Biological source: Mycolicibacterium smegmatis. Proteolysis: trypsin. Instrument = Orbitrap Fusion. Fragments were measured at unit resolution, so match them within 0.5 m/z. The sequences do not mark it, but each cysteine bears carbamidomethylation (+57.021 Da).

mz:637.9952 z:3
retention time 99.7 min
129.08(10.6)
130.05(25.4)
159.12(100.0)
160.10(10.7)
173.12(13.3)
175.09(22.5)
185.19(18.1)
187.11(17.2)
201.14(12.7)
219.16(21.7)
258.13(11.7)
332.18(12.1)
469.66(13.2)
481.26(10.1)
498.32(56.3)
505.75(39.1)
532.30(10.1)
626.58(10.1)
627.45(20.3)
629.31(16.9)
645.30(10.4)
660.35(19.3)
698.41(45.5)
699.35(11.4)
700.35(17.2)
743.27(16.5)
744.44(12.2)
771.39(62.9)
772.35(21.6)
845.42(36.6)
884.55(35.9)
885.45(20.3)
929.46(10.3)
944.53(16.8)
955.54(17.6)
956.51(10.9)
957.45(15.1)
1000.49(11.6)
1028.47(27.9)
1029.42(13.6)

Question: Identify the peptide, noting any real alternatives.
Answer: RDEVEAAWAWAEPILR
Chance of being right: 0.99
Other candidates: none in contention

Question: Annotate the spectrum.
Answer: 175.09 y1+ | 498.32 y4+ | 627.45 y5+ | 698.41 y6+ | 884.55 y7+ | 955.54 y8+ | 629.31 b5+ | 700.35 b6+ | 771.39 b7+ | 957.45 b8+ | 1028.47 b9+ | 481.26 y4-NH3+ | 505.75 b9-H2O++ | 129.08 a1+ | 201.14 b3++ or y3++ | 159.12 W immonium | 699.35 y6+ M+1 | 772.35 b7+ M+1 | 885.45 y7+ M+1 | 956.51 y8+ M+1 | 1029.42 b9+ M+1

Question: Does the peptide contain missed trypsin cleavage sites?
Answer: The missed-cleavage count is 1, with no cut after R1.

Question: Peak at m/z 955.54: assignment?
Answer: The annotation at m/z 955.54 is y8+, which stands for the last 8 residues (AWAEPILR), charge 1+.

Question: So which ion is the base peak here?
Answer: m/z 159.12 corresponds to W immonium, i.e. the immonium ion of tryptophan.

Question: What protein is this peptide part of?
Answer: Glucose-6-phosphate 1-dehydrogenase (zwf, A0QP90), residues 442 to 457.